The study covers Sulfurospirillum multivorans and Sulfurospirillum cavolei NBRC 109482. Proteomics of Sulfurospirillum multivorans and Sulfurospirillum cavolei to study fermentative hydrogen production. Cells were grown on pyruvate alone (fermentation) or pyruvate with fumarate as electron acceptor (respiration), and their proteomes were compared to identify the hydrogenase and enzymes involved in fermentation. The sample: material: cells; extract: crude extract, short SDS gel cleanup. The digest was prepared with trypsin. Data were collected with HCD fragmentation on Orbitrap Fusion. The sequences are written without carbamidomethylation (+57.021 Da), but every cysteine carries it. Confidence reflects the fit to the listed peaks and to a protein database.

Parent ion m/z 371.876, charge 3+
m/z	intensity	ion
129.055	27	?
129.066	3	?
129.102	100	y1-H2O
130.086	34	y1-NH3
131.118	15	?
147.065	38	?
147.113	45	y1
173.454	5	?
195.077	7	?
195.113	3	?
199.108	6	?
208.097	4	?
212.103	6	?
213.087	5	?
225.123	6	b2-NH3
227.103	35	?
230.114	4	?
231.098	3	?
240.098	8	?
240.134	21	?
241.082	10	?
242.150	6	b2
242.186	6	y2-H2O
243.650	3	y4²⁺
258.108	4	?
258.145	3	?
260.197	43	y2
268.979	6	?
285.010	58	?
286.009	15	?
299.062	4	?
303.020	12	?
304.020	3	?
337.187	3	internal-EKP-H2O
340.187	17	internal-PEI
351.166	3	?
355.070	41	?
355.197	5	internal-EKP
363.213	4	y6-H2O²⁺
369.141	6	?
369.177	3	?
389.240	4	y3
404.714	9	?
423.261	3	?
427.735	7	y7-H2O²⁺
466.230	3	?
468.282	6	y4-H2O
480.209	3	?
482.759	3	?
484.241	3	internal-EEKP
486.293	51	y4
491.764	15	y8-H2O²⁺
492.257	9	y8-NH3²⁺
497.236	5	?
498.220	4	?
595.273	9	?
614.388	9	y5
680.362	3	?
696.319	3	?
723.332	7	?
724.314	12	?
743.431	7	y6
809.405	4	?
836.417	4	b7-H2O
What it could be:
1. IQEEKPEIK [very high, 98%]
Modified residues: none; Elemental formula: C49H84N12O17; Calculated monoisotopic mass: 1112.6077 Da; Share of listed intensity explained: 47%; Bond coverage: 7 of 8; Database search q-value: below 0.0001; Organism: Sulfurospirillum multivorans; Observed mass: 1112.606 Da; Stretches of unproven order: I1-Q2